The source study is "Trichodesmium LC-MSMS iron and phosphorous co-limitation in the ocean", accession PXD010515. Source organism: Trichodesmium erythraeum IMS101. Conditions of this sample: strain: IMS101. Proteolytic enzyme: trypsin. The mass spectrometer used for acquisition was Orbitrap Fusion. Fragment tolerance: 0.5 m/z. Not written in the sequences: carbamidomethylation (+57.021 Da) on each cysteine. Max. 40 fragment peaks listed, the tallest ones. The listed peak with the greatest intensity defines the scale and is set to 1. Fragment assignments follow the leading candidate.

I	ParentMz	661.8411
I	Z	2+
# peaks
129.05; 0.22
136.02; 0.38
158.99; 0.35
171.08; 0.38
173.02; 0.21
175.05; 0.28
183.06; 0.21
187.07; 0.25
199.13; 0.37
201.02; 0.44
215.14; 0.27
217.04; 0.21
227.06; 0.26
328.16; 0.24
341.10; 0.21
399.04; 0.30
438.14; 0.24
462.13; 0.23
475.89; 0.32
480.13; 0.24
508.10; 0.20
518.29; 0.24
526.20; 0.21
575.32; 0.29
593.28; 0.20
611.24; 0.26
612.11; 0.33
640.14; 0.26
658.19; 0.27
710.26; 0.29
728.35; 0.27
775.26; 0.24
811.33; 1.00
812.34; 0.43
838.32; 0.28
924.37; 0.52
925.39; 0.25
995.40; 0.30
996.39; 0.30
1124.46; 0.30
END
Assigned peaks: y1 +R at 175.05 | y4 +GTF at 480.13 | y5 +M at 611.24 | y6 +V at 710.26 | y7 +T at 811.33 | y8 +I at 924.37 | y9 +A at 995.40 | y10 +E at 1124.46 | b2 +TP at 199.13 | b3 +E at 328.16 | b4 +A at 399.04 | y4-H2O at 462.13 | y5-H2O at 593.28 | a2 at 171.08 | y7 iso1 at 812.34 | y8 iso1 at 925.39
ID: TPEAITVMGTFR
Match confidence: near certain, 99%
Calculated mass: 1321.6700 Da; Explained intensity: 46%; Bond coverage: 8 of 11; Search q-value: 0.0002; From protein: Bile acid beta-glucosidase (Tery_3568, Q10YM2); Location: 784-795; Protein's organism: Trichodesmium erythraeum; Stretches of unproven order: T1-P2, G9-F11